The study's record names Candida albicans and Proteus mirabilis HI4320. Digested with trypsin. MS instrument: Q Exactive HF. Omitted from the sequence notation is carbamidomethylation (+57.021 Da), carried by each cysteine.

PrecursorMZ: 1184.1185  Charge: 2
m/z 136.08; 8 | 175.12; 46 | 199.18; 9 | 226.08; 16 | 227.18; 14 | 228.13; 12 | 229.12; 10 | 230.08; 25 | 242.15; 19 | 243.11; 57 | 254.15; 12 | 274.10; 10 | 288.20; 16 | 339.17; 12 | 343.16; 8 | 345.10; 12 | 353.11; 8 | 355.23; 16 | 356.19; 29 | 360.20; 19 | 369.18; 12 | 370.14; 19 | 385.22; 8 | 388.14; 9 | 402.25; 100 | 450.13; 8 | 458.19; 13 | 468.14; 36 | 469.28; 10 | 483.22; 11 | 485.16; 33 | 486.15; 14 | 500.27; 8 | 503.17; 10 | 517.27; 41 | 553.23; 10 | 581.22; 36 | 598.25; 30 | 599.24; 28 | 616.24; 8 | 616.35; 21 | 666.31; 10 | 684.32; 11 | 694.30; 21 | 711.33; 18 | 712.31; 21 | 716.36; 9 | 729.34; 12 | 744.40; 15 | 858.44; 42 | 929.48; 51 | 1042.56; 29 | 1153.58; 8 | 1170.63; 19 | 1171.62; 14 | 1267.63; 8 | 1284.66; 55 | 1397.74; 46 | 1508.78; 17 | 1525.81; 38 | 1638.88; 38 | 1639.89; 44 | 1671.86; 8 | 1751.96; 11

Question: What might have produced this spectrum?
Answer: IDNDGTILQLNQLANQVDNLR
Probability: 0.99
Other candidates: n/a

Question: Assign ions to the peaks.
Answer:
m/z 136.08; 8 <?> | 175.12; 46 <y1> | 199.18; 9 <int. IL-CO> | 226.08; 16 <?> | 227.18; 14 <int. IL> | 228.13; 12 <int. LN> | 229.12; 10 <b2> | 230.08; 25 <int. DN> | 242.15; 19 <int. LQ> | 243.11; 57 <int. NQ> | 254.15; 12 <?> | 274.10; 10 <int. DGT> | 288.20; 16 <y2> | 339.17; 12 <?> | 343.16; 8 <b3> | 345.10; 12 <int. DND> | 353.11; 8 <?> | 355.23; 16 <int. ILQ> | 356.19; 29 <int. QLN> | 360.20; 19 <?> | 369.18; 12 <?> | 370.14; 19 <?> | 385.22; 8 <y3-NH3> | 388.14; 9 <int. NDGT> | 402.25; 100 <y3> | 450.13; 8 <?> | 458.19; 13 <b4> | 468.14; 36 <?> | 469.28; 10 <int. LQLN> | 483.22; 11 <?> | 485.16; 33 <?> | 486.15; 14 <?> | 500.27; 8 <?> | 503.17; 10 <?> | 517.27; 41 <y4> | 553.23; 10 <?> | 581.22; 36 <?> | 598.25; 30 <b6-H2O> | 599.24; 28 <b6-NH3> | 616.24; 8 <?> | 616.35; 21 <y5> | 666.31; 10 <?> | 684.32; 11 <?> | 694.30; 21 <?> | 711.33; 18 <b7-H2O> | 712.31; 21 <b7-NH3> | 716.36; 9 <?> | 729.34; 12 <b7> | 744.40; 15 <y6> | 858.44; 42 <y7> | 929.48; 51 <y8> | 1042.56; 29 <y9> | 1153.58; 8 <y10-NH3> | 1170.63; 19 <y10> | 1171.62; 14 <?> | 1267.63; 8 <y11-NH3> | 1284.66; 55 <y11> | 1397.74; 46 <y12> | 1508.78; 17 <y13-NH3> | 1525.81; 38 <y13> | 1638.88; 38 <y14> | 1639.89; 44 <y14 13C> | 1671.86; 8 <?> | 1751.96; 11 <y15>

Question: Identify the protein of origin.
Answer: Uroporphyrin-III C-methyltransferase (hemX, B4F1X1, Proteus mirabilis), residues 201 to 221.